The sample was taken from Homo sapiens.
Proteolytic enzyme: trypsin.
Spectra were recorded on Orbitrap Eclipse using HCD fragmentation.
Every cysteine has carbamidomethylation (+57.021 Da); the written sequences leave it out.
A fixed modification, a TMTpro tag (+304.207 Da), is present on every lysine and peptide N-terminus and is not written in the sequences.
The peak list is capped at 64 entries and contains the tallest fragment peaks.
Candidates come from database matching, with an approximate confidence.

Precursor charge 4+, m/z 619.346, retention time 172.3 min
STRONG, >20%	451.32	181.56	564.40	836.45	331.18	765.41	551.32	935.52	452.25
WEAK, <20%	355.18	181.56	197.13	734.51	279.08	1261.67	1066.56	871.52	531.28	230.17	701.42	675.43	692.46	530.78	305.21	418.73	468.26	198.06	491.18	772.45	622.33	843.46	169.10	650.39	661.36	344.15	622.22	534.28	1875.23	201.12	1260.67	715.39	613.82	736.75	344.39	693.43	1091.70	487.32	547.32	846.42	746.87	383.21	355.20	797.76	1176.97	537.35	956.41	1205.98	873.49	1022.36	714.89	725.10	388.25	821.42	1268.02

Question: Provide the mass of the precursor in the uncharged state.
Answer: The value is 2473.355 Da, the product of (m/z − 1.00728) and 4.

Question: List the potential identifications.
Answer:
1) M(+15.99)VVDAVMM(+15.99)LDDLLQLK (very likely)

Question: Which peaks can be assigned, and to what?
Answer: {"451.32": "y_1", "564.40": "y_2", "692.46": "y_3", "452.25": "b_1", "551.32": "b_2", "650.39": "b_3", "765.41": "b_4", "836.45": "b_5", "935.52": "b_6", "1066.56": "b_7", "675.43": "y_3-NH3", "487.32": "b_2-CH4SO", "701.42": "b_4-CH4SO", "772.45": "b_5-CH4SO", "871.52": "b_6-CH4SO", "279.08": "internal-MM(+15.99)", "344.15": "internal-LDD", "491.18": "internal-M(+15.99)LDD", "305.21": "whole tag"}

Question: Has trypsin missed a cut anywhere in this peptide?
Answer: Count: 0.

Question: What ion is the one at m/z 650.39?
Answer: The annotation at m/z 650.39 is b_3, which stands for the first 3 residues (MVV), charge 1+.